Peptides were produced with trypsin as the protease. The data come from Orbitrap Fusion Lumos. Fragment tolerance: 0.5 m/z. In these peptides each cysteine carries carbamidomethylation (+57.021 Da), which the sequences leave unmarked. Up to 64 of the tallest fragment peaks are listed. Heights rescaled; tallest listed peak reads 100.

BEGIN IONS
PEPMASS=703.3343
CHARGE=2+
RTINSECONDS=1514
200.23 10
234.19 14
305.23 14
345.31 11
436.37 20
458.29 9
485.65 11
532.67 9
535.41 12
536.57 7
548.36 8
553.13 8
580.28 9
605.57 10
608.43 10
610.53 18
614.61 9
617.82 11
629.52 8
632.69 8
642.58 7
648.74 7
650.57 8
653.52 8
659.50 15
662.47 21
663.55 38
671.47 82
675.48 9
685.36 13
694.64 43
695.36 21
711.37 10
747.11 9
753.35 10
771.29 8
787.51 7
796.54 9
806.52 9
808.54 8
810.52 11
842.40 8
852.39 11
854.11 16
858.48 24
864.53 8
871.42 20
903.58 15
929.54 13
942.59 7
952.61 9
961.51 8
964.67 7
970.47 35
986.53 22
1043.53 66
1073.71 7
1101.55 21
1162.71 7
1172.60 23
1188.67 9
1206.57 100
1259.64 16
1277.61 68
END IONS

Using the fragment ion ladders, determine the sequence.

The precursor at m/z 703.3343, charge 2+, has a neutral mass of 1404.654 Da.

y ladder as read from the C-terminus, with water plus a proton (19.018) as the base:
y2 234.19: +215.17 = a gap that could be K/Q + S, or N + T
y3 305.23: +71.04 = A
y4 436.37: +131.14 = M
y5 535.41: +99.04 = V
y6 695.36: +159.95 = C(+57.02)
y7 858.48: +163.12 = Y
y8 929.54: +71.06 = A
y9 986.53: +56.99 = G
y10 1043.53: +57.00 = G
y11 1206.57: +163.04 = Y
y12 1277.61: +71.04 = A
MH+ exceeds the last y ion by 128.05, corresponding to K/Q

b ladder as read from the N-terminus, with a proton (1.007) as the base:
b2 200.23: +199.22 = a gap that could be A + K/Q
b 548.36: +348.13 = an unresolved gap
b 711.37: +163.01 = Y
b 871.42: +160.05 = C(+57.02)
b 970.47: +99.05 = V
b 1101.55: +131.08 = M
b 1172.60: +71.05 = A
b 1259.64: +87.04 = S
Subtracting water and the last b ion from MH+: 128.01 = K/Q

The matching sequence is KAYGGAYCVMASK, which has a calculated mass of 1404.653 Da. The ladders do not distinguish K from Q.

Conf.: firm, 99%
Peak labels: 200.23 -> b2; 234.19 -> y2; 305.23 -> y3; 345.31 -> b3-H2O; 436.37 -> y4; 535.41 -> y5; 548.36 -> b6; 694.64 -> precursor-H2O²⁺; 695.36 -> y6; 711.37 -> b7; 858.48 -> y7; 871.42 -> b8; 929.54 -> y8; 942.59 -> a9; 970.47 -> b9; 986.53 -> y9; 1043.53 -> y10; 1101.55 -> b10; 1172.60 -> b11; 1206.57 -> y11; 1259.64 -> b12; 1277.61 -> y12